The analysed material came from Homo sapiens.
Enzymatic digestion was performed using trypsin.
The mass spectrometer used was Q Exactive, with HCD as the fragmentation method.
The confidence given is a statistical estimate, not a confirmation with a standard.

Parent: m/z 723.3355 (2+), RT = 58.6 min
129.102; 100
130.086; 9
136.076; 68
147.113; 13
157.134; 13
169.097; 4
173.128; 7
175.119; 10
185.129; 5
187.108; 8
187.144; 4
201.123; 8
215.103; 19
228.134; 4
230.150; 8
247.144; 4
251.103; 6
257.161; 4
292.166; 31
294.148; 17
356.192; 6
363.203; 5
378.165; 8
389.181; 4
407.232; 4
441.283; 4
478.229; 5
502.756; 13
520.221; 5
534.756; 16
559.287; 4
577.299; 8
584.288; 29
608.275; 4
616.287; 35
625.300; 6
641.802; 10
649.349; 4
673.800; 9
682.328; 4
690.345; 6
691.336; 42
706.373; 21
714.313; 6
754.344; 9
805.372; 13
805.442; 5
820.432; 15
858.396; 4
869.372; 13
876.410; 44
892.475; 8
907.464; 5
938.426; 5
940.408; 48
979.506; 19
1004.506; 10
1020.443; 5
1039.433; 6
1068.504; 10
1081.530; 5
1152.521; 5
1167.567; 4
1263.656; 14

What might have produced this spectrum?
VDYKADEW[+31.9898]LM[+15.9949]K (0.90)

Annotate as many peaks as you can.
y1-H2O	129.102
immonium Y	136.076
y7	940.408
y7-CH4SO	876.410
prec-CH4SO²⁺	691.336
y9²⁺	616.287
y9-CH4SO²⁺	584.288
b2	215.103
y2	294.148
y8²⁺	534.756
y1	147.113
y8-CH4SO²⁺	502.756
y6-CH4SO	805.372
y6	869.372
y8-CH4SO	1004.506
y10-CH4SO²⁺	641.802
y8	1068.504
y10²⁺	673.800
y5	754.344
y1-NH3	130.086
a2	187.108
y2-CH4SO	230.150
b5	577.299
b3	378.165
y4	625.300
y5-CH4SO	690.345
b8	1039.433
int(YKA)	363.203
int(DYKA)	478.229
b8²⁺	520.221
b9	1152.521
b5-H2O	559.287
y3	407.232
y9-CH4SO	1167.567
y4-NH3	608.275

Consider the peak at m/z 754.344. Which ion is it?
The peak at m/z 754.344 comes from y5, that is, the last 5 residues (EWLMK), charge 1+.

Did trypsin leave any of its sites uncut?
Yes: after K4 (1 in all).

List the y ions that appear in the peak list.
y1, y2, y3, y4, y5, y6, y7, y8, y9 and y10.

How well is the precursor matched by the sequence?
m/z calculated: 723.3345. Resulting error: +1.4 ppm.